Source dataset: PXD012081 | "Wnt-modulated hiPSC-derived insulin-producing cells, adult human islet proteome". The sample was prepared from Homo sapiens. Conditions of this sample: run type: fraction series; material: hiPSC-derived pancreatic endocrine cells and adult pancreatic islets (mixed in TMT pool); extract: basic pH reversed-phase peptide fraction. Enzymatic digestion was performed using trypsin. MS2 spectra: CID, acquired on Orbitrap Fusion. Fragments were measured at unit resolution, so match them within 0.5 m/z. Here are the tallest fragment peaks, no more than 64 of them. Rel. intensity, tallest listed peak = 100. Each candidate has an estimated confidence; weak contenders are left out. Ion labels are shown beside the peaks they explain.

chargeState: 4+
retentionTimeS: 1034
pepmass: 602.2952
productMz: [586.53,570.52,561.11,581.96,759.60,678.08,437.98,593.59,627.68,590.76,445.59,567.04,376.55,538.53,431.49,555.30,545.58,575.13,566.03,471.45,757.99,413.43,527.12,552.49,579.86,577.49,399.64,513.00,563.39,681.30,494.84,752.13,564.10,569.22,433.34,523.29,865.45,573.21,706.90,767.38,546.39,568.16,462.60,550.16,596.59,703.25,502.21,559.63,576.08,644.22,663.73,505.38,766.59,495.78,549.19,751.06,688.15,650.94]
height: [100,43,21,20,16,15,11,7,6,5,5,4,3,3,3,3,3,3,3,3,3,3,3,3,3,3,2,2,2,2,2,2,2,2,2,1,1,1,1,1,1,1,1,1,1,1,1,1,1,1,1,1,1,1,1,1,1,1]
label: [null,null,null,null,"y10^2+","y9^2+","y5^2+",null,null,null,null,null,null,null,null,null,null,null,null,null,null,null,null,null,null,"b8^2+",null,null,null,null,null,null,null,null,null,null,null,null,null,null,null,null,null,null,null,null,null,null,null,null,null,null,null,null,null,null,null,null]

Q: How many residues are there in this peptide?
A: 16 residues in total.

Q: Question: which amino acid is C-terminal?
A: Lysine, symbol K.

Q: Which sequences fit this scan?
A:
#1 [TMT6plex]-M[Oxidation]M[Oxidation]NGGHYTYSENRVEK[TMT6plex], 99%

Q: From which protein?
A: Parkinson disease protein 7 (PARK7, Q99497), residues 133 to 148.

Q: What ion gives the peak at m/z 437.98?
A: m/z 437.98 corresponds to y5^2+, i.e. the last 5 residues (NRVEK), charge 2+.

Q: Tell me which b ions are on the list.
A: b8.

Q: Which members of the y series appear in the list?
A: y5, y9 and y10.